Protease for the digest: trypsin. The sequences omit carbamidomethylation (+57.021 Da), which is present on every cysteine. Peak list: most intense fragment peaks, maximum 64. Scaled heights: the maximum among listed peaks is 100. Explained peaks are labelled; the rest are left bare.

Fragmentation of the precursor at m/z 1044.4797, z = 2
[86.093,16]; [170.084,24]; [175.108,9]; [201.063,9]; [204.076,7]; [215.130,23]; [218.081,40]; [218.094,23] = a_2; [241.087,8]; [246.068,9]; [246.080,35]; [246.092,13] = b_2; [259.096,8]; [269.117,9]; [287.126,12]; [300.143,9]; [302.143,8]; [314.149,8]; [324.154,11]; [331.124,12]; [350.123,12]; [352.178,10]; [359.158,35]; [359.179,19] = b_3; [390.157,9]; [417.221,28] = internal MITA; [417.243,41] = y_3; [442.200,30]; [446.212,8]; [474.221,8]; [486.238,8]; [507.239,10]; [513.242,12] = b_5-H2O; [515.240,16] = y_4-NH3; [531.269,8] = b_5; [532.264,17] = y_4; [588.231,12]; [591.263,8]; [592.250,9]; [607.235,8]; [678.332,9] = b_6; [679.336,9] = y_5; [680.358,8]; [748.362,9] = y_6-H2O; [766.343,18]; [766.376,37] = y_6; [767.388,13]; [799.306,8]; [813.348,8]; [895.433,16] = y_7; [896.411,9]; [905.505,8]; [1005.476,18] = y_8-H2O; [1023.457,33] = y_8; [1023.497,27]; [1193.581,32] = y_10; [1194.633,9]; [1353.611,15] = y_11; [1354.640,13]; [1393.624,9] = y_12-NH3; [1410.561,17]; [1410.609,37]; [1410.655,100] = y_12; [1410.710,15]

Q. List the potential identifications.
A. NMITAFGCGIQESFDIER
Conf.: confident
Not ruled out: n/a

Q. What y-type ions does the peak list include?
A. y3, y4, y5, y6, y7, y8, y10, y11 and y12.

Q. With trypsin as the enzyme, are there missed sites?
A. None.

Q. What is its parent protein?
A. DNA gyrase subunit B (gyrB, P55992, Helicobacter pylori), residues 467 to 484.